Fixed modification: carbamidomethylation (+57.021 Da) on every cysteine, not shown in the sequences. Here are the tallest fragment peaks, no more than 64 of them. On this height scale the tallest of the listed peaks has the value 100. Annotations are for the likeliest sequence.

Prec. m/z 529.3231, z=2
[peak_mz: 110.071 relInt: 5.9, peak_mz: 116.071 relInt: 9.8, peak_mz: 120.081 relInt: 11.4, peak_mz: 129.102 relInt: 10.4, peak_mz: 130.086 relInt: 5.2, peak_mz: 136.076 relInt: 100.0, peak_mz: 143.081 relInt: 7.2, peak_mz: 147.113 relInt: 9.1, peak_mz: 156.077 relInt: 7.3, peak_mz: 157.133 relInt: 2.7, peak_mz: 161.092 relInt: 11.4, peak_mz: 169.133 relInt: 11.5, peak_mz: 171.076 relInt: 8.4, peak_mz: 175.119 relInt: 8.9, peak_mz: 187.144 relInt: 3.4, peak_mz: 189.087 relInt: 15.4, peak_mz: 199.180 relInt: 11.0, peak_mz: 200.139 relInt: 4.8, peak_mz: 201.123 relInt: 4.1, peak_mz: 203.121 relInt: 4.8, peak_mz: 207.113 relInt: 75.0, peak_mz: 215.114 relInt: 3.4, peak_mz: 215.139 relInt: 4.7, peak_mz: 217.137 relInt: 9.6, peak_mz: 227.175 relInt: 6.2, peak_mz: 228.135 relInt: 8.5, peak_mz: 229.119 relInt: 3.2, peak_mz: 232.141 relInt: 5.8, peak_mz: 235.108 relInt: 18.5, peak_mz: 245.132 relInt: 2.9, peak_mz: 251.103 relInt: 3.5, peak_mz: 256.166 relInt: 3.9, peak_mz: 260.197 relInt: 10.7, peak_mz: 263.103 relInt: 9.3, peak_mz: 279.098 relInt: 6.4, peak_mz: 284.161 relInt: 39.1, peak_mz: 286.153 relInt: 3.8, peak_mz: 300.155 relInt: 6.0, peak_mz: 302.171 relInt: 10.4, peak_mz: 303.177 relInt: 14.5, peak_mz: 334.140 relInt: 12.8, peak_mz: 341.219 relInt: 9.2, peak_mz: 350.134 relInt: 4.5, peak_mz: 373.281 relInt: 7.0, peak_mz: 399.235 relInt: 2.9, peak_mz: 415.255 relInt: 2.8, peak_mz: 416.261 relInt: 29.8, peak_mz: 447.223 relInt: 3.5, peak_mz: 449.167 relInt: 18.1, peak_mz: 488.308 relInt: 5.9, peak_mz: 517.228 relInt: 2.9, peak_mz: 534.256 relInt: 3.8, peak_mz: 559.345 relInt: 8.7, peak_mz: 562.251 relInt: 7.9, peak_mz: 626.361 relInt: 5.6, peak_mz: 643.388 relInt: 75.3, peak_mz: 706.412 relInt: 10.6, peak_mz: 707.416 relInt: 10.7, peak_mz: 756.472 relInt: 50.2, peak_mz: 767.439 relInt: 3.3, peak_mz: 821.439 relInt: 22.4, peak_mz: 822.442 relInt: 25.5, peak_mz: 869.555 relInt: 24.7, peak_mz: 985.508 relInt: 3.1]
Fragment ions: 643.388: y6 | 756.472: y7 | 284.161: b3-18 | 416.261: y4 | 869.555: y8 | 189.087: b2 | 303.177: y3 | 161.092: a2 | 302.171: b3 | 341.219: int(LLN) | 175.119: y1 | 171.076: b2-18 | 232.141: y2 | 626.361: y6-17 | 286.153: y3-17 | 215.114: y2-17 | 399.235: y4-17 | 415.255: b4
Hits:
* STLLNILAGR (very high)
Chemical formula: C46H84N14O14
Theoretical neutral mass: 1056.6291 Da
Mass error: +2.4 ppm
Cleavages seen: 7 of 9
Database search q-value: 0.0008
Observed mass: 1056.632 Da
Probable second peptide in the scan: AYDFADLLK/2 at m/z 528.28, with 147.113: y1 | 235.108: b2 | 260.197: y2 | 350.134: b3 | 373.281: y3 | 488.308: y4 | 559.345: y5 | 706.412: y6 | 821.439: y7

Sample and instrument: The enzyme used for digestion was trypsin. Instrument = Orbitrap Exploris 480; fragmentation = HCD.